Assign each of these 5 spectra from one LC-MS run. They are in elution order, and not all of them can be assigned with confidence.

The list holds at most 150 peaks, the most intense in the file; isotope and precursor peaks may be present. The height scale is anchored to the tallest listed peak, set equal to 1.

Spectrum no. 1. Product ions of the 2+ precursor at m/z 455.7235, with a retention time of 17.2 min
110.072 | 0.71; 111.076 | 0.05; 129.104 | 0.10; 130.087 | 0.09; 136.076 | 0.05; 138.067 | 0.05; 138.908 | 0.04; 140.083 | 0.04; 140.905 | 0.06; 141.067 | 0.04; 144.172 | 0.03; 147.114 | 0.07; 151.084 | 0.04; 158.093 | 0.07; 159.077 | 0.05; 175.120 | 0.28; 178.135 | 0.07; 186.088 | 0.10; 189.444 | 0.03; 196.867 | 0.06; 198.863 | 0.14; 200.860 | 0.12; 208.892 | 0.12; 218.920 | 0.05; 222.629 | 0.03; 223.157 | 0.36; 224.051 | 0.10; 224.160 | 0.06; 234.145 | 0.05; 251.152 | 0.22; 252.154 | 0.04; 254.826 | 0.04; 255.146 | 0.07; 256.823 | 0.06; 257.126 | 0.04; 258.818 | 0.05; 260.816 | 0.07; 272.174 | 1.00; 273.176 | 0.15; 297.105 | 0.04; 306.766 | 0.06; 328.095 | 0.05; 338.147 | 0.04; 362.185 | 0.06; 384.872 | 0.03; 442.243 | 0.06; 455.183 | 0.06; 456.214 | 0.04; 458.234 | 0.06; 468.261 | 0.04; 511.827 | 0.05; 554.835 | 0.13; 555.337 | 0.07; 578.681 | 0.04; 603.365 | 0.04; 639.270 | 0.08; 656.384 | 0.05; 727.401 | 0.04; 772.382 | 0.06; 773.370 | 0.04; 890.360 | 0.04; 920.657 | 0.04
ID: HIEGSDPR
P(correct): 0.70
Also possible: none
Precursor neutral mass: 909.432 Da
Peak annotations: 272.174 -> y2, 110.072 -> imm H, 223.157 -> a2, 175.120 -> y1, 251.152 -> b2, 273.176 -> y2 13C, 255.146 -> y2-NH3, 158.093 -> y1-NH3, 362.185 -> b3-H2O, 224.160 -> a2 13C, 111.076 -> imm H 13C, 252.154 -> b2 13C, 257.126 -> y5-H2O++

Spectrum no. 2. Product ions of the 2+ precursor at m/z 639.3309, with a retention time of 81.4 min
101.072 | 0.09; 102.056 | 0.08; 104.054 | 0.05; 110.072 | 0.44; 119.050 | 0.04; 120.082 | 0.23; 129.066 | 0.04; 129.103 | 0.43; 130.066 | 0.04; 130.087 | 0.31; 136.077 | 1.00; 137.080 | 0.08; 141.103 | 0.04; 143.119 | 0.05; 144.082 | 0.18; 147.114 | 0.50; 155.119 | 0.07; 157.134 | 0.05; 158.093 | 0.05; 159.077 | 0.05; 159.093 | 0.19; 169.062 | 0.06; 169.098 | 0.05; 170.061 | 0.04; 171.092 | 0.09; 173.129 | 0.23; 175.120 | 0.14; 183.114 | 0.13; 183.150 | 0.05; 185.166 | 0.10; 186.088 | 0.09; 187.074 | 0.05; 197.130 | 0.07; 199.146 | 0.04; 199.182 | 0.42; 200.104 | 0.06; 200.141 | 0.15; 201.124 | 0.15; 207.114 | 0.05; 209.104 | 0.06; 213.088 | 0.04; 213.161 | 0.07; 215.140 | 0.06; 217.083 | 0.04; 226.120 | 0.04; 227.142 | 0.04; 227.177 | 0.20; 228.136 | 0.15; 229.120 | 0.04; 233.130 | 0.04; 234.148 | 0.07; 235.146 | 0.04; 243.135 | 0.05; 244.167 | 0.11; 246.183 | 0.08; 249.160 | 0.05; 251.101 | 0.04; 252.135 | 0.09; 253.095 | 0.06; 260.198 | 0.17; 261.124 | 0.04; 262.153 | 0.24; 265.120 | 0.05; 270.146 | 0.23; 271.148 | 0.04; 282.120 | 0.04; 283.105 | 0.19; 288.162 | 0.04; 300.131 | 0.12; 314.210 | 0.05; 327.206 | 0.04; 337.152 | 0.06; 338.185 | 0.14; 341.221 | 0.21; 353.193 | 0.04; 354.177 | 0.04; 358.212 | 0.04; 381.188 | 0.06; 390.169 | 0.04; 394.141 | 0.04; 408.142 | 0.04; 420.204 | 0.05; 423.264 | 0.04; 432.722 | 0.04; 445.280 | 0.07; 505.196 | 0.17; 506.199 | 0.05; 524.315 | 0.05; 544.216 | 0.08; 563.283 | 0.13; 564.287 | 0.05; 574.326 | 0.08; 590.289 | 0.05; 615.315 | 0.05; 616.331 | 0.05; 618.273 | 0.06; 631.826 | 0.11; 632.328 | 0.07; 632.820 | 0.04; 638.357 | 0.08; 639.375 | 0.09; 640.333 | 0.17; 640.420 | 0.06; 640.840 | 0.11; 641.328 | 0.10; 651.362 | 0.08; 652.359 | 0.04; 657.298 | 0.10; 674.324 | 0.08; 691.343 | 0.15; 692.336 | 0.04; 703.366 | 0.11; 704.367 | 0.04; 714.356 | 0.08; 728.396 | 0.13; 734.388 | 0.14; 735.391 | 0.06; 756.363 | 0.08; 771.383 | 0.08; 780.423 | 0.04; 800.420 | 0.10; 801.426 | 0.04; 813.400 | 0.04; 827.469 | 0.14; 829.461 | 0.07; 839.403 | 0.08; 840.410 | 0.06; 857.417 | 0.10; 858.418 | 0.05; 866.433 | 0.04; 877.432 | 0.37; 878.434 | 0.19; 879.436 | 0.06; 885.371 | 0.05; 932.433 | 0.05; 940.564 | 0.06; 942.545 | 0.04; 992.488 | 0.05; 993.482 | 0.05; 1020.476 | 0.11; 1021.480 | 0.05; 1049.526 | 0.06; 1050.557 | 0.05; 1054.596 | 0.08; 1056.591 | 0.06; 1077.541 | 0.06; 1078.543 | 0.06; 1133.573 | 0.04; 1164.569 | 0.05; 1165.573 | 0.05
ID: LSSIWQSVDSR
P(correct): 0.98
Also possible: none
From protein: Pentamidine resistance factor, mitochondrial (FOB64_000384, A0A8H6C4T4); Location: 27-37; Precursor neutral mass: 1276.647 Da
Peak annotations: 262.153 -> y2, 270.146 -> b3-H2O, 173.129 -> a2, 159.093 -> imm W, 691.343 -> y6, 201.124 -> b2, 175.120 -> y1, 563.283 -> y5, 183.114 -> b2-H2O, 101.072 -> imm Q, 1077.541 -> y9, 1078.543 -> y9 13C, 564.287 -> y5 13C, 1165.573 -> y10 13C, 1164.569 -> y10, 158.093 -> y1-NH3, 271.148 -> b3-H2O 13C
Probably mixed in: TVHPIGEISDYEEAQVK, charge 3, m/z 638.99; its peaks: 147.114 -> y1, 246.183 -> y2, 338.185 -> b3, 445.280 -> y4, 574.326 -> y5, 703.366 -> y6, 734.388 -> b7, 866.433 -> y7, 1049.526 -> b10

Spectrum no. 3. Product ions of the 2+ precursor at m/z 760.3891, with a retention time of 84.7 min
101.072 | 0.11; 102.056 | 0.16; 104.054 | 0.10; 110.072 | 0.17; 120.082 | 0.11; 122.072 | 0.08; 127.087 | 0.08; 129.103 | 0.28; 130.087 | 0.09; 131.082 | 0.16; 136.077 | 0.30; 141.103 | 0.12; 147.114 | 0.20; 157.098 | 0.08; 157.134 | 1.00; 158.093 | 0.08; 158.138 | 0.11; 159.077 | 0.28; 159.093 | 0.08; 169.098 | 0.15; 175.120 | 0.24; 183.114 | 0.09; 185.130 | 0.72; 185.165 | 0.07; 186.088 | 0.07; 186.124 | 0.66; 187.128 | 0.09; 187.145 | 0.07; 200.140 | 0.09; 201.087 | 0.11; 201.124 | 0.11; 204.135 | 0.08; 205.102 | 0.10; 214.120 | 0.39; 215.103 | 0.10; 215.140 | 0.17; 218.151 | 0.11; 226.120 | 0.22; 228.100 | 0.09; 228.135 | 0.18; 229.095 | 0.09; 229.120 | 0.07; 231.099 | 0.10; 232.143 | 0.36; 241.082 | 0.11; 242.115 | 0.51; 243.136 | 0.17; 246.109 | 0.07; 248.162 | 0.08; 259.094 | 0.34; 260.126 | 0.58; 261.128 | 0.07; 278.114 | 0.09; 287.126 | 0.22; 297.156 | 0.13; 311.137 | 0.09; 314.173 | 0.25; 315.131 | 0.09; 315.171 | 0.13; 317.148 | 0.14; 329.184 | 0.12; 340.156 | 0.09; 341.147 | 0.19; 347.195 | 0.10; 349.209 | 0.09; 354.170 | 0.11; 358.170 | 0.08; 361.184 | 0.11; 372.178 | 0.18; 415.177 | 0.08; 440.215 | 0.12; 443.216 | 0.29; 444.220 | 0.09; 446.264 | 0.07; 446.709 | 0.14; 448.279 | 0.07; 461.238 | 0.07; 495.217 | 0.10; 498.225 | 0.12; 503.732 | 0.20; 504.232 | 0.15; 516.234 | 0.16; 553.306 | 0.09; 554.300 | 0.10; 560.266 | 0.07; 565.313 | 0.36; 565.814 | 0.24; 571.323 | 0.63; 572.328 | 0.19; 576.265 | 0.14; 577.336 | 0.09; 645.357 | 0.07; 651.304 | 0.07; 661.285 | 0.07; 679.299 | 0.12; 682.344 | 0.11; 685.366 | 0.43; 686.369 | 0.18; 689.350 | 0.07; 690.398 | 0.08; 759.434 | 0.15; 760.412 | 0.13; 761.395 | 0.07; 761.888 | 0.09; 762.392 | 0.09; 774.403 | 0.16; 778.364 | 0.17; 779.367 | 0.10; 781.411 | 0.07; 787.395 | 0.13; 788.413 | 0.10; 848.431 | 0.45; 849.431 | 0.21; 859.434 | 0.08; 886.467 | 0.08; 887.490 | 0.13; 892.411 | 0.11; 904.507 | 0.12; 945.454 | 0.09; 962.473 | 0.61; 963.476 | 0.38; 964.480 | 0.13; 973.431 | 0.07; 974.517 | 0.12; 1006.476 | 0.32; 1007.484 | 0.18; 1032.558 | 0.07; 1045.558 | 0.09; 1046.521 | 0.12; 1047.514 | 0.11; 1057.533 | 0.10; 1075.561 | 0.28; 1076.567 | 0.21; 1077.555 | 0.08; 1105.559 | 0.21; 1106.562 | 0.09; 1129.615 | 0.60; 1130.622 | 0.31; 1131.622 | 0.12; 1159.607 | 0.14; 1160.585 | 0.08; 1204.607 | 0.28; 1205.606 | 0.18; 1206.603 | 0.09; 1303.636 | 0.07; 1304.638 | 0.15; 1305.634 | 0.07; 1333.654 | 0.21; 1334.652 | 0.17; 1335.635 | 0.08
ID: no peptide assigned
Precursor neutral mass: 1518.764 Da
Several fragments fit a peptide of similar m/z: NVSGIEEVIDEQGK, charge 2, m/z 758.88; its peaks: 147.114 -> y1, 204.135 -> y2, 214.120 -> b2, 358.170 -> b4, 461.238 -> y4, 576.265 -> y5, 689.350 -> y6, 788.413 -> y7, 1303.636 -> y12

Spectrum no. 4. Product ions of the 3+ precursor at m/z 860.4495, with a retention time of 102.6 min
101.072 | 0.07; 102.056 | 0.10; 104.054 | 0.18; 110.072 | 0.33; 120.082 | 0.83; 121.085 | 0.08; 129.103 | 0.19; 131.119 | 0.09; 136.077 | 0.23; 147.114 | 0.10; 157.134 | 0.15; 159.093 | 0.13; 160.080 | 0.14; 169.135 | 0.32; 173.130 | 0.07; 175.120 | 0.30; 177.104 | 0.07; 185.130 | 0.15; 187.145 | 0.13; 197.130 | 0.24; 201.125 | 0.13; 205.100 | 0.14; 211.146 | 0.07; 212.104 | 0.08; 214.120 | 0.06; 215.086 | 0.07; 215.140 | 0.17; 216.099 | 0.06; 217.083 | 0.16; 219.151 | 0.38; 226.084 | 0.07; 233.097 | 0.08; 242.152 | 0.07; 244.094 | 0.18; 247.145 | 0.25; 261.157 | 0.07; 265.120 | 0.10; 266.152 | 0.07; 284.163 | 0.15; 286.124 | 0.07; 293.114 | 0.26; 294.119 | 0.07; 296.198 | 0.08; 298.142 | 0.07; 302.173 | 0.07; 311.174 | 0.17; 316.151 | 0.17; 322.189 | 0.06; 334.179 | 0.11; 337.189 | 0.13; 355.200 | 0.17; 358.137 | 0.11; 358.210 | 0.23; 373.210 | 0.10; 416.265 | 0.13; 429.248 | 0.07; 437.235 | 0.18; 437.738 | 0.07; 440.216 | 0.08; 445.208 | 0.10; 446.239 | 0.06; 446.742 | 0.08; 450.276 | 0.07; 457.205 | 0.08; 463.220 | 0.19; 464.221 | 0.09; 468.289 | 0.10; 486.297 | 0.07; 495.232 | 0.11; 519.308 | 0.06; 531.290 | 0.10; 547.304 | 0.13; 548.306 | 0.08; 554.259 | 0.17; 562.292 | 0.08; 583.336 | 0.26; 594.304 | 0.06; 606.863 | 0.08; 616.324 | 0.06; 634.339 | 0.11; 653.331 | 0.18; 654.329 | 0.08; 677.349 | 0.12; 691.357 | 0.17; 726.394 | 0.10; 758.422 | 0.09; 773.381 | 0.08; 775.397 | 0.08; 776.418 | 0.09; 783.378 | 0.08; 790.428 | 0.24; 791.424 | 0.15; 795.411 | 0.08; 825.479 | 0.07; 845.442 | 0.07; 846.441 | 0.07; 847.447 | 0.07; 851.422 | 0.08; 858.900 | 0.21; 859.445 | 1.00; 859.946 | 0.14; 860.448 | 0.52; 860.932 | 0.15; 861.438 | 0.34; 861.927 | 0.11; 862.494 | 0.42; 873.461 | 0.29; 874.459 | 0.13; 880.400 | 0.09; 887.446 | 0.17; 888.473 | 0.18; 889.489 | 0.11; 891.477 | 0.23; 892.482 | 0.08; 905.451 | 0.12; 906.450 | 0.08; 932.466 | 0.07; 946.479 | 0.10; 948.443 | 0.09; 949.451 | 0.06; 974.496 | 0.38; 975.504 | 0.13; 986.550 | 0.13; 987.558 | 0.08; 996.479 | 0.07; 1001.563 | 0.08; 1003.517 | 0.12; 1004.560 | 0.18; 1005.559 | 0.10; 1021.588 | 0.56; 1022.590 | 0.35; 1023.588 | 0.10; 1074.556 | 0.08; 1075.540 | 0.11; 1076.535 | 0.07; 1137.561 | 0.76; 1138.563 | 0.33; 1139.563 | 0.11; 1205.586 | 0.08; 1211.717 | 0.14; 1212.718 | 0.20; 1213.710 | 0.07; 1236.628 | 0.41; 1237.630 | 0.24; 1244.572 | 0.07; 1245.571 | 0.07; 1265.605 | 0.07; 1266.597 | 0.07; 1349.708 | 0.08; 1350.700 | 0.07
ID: unknown
Precursor neutral mass: 2578.327 Da

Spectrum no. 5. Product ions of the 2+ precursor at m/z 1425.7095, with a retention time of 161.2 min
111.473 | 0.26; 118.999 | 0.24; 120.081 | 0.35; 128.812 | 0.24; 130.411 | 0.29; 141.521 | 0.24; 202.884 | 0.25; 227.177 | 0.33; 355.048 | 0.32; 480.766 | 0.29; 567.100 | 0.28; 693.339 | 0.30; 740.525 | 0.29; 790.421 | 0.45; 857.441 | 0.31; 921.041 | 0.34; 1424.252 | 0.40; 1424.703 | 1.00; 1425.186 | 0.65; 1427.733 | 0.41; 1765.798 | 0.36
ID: unidentified
Precursor neutral mass: 2849.404 Da

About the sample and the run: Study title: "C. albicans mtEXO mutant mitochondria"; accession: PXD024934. Sample source (organism): Candida albicans. The sample: material: isolated mitochondria; extract: FASP trypsin digest. Proteins were cut into peptides with trypsin. Acquired on LTQ Orbitrap Elite with HCD.